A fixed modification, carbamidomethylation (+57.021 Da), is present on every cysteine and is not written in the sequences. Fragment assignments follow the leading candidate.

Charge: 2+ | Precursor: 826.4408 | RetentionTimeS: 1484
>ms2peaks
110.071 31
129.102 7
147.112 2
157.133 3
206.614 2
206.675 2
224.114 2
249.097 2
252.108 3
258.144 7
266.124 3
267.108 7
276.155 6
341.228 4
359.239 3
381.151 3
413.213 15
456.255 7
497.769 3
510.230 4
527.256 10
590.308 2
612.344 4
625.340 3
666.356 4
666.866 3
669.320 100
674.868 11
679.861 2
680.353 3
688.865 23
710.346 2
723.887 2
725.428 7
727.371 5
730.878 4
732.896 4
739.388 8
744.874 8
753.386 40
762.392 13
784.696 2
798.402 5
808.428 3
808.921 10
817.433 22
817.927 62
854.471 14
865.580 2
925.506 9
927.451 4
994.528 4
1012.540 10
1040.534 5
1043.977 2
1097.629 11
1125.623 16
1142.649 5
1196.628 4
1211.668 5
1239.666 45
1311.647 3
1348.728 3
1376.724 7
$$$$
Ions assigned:
y1: 147.112
y2: 276.155
y3: 413.213
y4: 527.256
y6: 727.371
y7: 798.402
y8: 927.451
y9: 1040.534
y11: 1196.628
y12: 1311.647
b3: 341.228
b4: 456.255
b6: 612.344
b7: 725.428
b8: 854.471
b9: 925.506
b10: 1012.540
b11: 1125.623
b12: 1239.666
b13: 1376.724
b13²⁺: 688.865
b14²⁺: 753.386
y1-H2O: 129.102
y2-H2O: 258.144
y4-NH3: 510.230
y6-NH3: 710.346
b10-H2O: 994.528
b10-H2O²⁺: 497.769
b13-H2O²⁺: 679.861
b13-NH3²⁺: 680.353
b14-NH3²⁺: 744.874
a2: 157.133
a11: 1097.629
a12: 1211.668
a13: 1348.728
prec-H2O²⁺: 817.433
prec-NH3²⁺: 817.927
NH-CO internal: 224.114
HE-H2O internal: 249.097
NH internal: 252.108
HE internal: 267.108
NHE internal: 381.151
imm. H: 110.071
Interpretation: AIRDGVIEASINHEK - secure, 99%
Formula: C70H118N22O24
Monoisotopic mass: 1650.8689 Da
Mass error: -1.1 ppm
Backbone bonds with an ion: 11 of 14
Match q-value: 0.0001
Organism: Homo sapiens
Measured neutral mass: 1650.867 Da

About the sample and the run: Source species: Homo sapiens. Conditions of this sample: material: right atrium biopsy; clinical group: mitral valve regurgitation; fraction: 3. Peptides were generated by digestion with trypsin. Note that the data were acquired on Q Exactive with HCD fragmentation.